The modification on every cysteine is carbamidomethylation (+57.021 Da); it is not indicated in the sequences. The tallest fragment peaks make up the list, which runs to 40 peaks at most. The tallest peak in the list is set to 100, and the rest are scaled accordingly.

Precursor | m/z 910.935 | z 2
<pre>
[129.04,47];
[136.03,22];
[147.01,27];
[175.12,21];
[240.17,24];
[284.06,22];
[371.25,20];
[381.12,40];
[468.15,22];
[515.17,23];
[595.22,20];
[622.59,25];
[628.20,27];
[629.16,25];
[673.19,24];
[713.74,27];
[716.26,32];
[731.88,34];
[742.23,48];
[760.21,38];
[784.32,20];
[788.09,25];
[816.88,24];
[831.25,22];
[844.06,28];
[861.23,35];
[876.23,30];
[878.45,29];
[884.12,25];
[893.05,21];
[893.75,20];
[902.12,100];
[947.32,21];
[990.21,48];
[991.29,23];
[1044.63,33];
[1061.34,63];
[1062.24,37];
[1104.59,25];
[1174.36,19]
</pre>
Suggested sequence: STIGSSNIANTFCSPHK (99%)
Modifications: only the fixed ones | Theoretical neutral mass: 1819.8523 Da | Backbone bonds with an ion: 10 of 16 | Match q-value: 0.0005 | Protein: Host cell factor (Hcf, Q9V4C8) | Location: 1476-1492 | Taxon: Drosophila melanogaster | Observed mass: 1819.855 Da | Residues the ladder does not order: S1-T2, I3-G4, S5-N7, T11-F12, P15-H16
Ions assigned:
<pre>
[129.04,47] = y1-18;
[136.03,22] = none;
[147.01,27] = y1;
[175.12,21] = none;
[240.17,24] = none;
[284.06,22] = y2 or b3-18;
[371.25,20] = none;
[381.12,40] = y3;
[468.15,22] = y4;
[515.17,23] = b6-18;
[595.22,20] = none;
[622.59,25] = none;
[628.20,27] = y5;
[629.16,25] = none;
[673.19,24] = none;
[713.74,27] = none;
[716.26,32] = none;
[731.88,34] = y13(2+);
[742.23,48] = b8-18;
[760.21,38] = b8;
[784.32,20] = none;
[788.09,25] = none;
[816.88,24] = y15(2+);
[831.25,22] = b9;
[844.06,28] = none;
[861.23,35] = none;
[876.23,30] = y7;
[878.45,29] = none;
[884.12,25] = none;
[893.05,21] = none;
[893.75,20] = none;
[902.12,100] = p-18(2+);
[947.32,21] = none;
[990.21,48] = y8;
[991.29,23] = y8 13C;
[1044.63,33] = none;
[1061.34,63] = y9;
[1062.24,37] = y9 13C;
[1104.59,25] = none;
[1174.36,19] = y10
</pre>

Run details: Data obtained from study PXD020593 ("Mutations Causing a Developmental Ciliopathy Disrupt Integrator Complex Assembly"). Species in the dataset: Drosophila melanogaster and Homo sapiens. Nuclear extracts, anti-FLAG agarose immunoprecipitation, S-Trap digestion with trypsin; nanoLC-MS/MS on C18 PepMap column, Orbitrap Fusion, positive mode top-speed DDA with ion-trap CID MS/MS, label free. Sample conditions: strain: S2. Proteins were digested with trypsin. Source instrument: Orbitrap Fusion. The fragment scans are low resolution (about ±0.5 m/z).